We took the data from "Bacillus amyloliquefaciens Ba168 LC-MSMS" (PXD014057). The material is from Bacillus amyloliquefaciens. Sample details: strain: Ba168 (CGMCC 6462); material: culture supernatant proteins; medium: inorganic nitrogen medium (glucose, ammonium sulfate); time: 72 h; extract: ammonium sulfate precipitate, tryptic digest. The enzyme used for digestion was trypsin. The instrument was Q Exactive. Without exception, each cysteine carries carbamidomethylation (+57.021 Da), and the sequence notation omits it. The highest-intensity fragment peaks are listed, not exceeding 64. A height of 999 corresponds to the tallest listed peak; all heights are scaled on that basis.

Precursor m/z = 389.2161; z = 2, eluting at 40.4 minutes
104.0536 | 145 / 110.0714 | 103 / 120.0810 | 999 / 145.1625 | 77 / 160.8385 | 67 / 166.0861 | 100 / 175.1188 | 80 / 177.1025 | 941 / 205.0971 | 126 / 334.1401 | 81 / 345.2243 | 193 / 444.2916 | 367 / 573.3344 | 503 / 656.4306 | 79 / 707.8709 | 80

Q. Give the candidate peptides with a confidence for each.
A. {"GFEVIGR": "98%"}

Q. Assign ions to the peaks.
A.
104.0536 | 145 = n/a / 110.0714 | 103 = n/a / 120.0810 | 999 = F immonium / 145.1625 | 77 = n/a / 160.8385 | 67 = n/a / 166.0861 | 100 = n/a / 175.1188 | 80 = y1 / 177.1025 | 941 = a2 / 205.0971 | 126 = b2 / 334.1401 | 81 = b3 / 345.2243 | 193 = y3 / 444.2916 | 367 = y4 / 573.3344 | 503 = y5 / 656.4306 | 79 = n/a / 707.8709 | 80 = n/a

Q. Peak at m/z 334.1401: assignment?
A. mz=334.1401; ion=b3; description=the first 3 residues (GFE), charge 1+

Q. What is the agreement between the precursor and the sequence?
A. Theory gives m/z 389.2163; the error is then -0.6 ppm.

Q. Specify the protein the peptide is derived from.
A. Transcriptional regulator CcpN (ccpN, A0A9Q3LCI2), residues 187 to 193; it is shared, with other genes numbering 1.

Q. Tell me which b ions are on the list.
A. b2 and b3.